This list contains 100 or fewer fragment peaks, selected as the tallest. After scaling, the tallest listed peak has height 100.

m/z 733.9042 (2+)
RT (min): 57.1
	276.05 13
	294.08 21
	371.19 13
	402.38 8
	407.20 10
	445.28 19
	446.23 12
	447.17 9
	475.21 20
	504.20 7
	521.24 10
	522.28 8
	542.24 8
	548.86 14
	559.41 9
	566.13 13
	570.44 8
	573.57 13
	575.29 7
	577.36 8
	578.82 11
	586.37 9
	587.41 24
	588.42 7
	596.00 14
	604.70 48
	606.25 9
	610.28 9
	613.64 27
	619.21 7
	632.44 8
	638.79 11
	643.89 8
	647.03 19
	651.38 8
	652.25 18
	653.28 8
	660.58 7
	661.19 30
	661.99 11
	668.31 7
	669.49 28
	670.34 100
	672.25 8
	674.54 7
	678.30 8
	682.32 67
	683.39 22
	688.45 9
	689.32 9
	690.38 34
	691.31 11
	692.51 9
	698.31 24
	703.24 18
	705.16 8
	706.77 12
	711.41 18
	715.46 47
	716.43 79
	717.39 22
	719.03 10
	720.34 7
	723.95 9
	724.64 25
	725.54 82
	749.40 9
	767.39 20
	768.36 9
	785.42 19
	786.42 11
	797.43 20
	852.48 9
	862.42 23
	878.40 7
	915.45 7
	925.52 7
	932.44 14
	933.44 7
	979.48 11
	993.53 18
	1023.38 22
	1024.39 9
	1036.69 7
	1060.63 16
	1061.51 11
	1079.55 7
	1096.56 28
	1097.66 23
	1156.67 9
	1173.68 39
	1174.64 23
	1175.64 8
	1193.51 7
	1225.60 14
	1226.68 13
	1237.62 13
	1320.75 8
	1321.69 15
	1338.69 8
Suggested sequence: KLEGNKDFQIFK 0.99
Mods: none; Calculated mass: 1465.7929 Da; Precursor mass error: +0.6 ppm; Bond coverage: 10 of 11; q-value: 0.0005; Protein: Peptide/nickel transport system substrate-binding protein (HNR31_003347, A0A7V9Z9G4); Protein positions: 273-284; Taxon: Thermaerobacillus caldiproteolyticus; Stretches of unproven order: G4-N5
Interpreted peaks:
y2 294.08
b3 371.19
y3 407.20
b5 542.24
y9(2+) 548.86
b6 670.34
y5 682.32
y5 M+1 683.39
b7-H2O 767.39
b7 785.42
b7 M+1 786.42
y6 797.43
b8-NH3 915.45
y7 925.52
b8 932.44
b8 M+1 933.44
b9 1060.63
b9 M+1 1061.51
y9-NH3 1079.55
y9 1096.56
y9 M+1 1097.66
b10 1173.68
b10 M+1 1174.64
y10 1225.60
y10 M+1 1226.68
b11 1320.75
y11-NH3 1321.69
y11 1338.69

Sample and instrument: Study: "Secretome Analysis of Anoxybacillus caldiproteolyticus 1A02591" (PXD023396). Sample source (organism): Thermaerobacillus caldiproteolyticus. Culture supernatant after 12 h at 55°C in casein medium; proteins precipitated with TCA/acetone, denatured in guanidine-HCl, reduced, alkylated, trypsin digested, ZipTip C18 desalted; LC-MS/MS on LTQ Orbitrap Elite. Experimental condition: strain: 1A02591; material: culture supernatant (secretome); medium: casein medium (0.3% casein, 0.2% yeast extract, artificial seawater, pH 7.5); time: 12 h growth at 55°C; extract: TCA/acetone precipitated proteins, trypsin digest; genome: JAEILW000000000. Proteins were digested with trypsin. Note that the data were acquired on LTQ Orbitrap Elite with CID fragmentation. Low-resolution MS/MS; allow 0.5 m/z on fragment masses.